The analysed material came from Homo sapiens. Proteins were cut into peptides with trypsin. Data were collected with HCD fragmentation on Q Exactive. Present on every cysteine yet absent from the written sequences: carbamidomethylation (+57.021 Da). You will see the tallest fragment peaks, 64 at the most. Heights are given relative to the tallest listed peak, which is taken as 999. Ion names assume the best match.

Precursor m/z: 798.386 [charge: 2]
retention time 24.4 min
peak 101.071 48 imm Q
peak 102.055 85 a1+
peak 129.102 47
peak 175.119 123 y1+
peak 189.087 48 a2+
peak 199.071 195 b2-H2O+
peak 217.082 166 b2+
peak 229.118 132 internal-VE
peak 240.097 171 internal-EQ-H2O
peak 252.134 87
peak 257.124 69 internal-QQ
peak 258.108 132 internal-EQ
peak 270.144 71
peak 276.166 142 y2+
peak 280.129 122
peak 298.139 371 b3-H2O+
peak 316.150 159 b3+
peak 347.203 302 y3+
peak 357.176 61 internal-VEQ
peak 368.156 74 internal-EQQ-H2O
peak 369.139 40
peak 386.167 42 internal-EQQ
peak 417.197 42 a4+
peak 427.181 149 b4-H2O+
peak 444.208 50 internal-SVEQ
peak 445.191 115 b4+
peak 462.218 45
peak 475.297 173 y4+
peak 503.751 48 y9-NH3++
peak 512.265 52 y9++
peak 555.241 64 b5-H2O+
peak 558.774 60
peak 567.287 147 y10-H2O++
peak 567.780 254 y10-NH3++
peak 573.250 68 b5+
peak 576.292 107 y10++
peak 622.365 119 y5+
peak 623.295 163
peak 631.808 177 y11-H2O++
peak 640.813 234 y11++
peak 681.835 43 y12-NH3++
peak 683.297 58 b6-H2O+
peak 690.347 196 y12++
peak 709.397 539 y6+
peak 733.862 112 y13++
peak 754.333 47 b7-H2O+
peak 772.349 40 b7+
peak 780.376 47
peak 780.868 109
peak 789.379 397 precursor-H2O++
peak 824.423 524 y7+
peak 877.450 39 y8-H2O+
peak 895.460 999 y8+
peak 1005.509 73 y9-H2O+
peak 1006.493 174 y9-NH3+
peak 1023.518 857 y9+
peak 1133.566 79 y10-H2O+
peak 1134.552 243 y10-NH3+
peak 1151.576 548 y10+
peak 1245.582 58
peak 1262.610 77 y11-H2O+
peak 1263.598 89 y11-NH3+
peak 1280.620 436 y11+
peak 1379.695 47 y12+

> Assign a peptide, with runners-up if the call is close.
{"ESVEQQADSFKATR": 0.99}

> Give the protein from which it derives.
Dynamin-like GTPase OPA1, mitochondrial (OPA1, O60313), residues 558 to 571.

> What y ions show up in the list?
y1, y2, y3, y4, y5, y6, y7, y8, y9, y10, y11, y12 and y13.

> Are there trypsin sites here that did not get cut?
Yes; the enzyme missed 1, after K11.

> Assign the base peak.
At m/z 895.460 the ion is y8+, which denotes the last 8 residues (ADSFKATR), charge 1+.